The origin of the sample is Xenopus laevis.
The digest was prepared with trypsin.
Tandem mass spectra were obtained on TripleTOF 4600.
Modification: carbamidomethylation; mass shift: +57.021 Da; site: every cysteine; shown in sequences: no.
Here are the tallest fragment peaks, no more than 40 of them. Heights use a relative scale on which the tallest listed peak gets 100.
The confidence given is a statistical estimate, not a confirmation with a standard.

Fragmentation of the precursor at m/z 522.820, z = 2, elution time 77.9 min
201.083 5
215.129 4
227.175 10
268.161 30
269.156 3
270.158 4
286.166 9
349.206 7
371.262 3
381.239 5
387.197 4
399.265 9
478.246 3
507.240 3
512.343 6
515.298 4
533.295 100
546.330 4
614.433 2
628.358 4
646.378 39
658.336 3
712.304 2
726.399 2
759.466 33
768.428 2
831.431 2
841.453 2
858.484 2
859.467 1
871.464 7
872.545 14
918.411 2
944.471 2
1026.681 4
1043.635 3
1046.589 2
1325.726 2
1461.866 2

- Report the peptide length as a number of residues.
  It contains 10 residues.

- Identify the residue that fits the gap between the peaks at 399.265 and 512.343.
  Gap of 113.078 observed, consistent with residue mass 113.084 for leucine or isoleucine (L/I).

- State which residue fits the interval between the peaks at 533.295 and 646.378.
  For a gap of 113.083, the match is leucine or isoleucine (L/I), with residue mass 113.084.

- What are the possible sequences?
  ATLLIPSTTK
Est. probability: 0.99
Alternative assignments: -

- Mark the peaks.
  349.206 [y3]; 533.295 [y5]; 646.378 [y6]; 759.466 [y7]; 872.545 [y8]; 399.265 [b4]; 512.343 [b5]; 628.358 [y6-H2O]; 268.161 [b3-H2O]; 227.175 [int(LL)]

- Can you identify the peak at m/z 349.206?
  The annotation at m/z 349.206 is y3, which stands for the last 3 residues (TTK), charge 1+.